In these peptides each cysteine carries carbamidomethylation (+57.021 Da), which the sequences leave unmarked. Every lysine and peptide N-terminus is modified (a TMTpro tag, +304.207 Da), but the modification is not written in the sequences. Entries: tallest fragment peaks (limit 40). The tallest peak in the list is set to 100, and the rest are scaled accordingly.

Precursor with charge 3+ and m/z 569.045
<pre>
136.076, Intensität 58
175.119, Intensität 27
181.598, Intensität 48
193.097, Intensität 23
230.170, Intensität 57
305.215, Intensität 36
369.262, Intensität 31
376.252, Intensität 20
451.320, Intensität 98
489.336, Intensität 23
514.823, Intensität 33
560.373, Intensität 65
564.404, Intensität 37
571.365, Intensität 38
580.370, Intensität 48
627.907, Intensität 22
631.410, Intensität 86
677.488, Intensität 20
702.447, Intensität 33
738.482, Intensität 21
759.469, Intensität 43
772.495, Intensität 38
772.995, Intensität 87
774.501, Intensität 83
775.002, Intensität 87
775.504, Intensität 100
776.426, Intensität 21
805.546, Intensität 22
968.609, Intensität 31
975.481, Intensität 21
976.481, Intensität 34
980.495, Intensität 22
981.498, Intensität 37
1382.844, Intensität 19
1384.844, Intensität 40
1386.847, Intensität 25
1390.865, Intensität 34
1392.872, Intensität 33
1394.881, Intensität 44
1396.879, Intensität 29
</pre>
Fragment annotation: y1 +K 451.32, y2 +L 564.40, y3 +L 677.49, y5 +GA 805.55, y6 +Y 968.61, b1(2+) +K 369.26, b4(2+) +YGA 514.82, b5(2+) +L 571.37, b6(2+) +L 627.91, Y immonium 136.08, intact tag 305.22
Candidate sequences:
1. KYGALLK	high
PTMs: only the fixed ones; Intensity explained: 25%; Cleavages seen: 5 of 6; Organism: Mus musculus; Order not shown by the fragments: G3-A4

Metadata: Biological source: Mus musculus. Sample details: material: liver; mixed channels: liver from 8 mouse strains (129S1/SvImJ, A/J, C57BL/6J, CAST/EiJ, NOD/ShiLtJ, NZO/HlLtJ, PWK/PhJ, WSB/EiJ). The digest was prepared with trypsin. The peptide ions were fragmented by HCD; the mass spectrometer was Orbitrap Eclipse.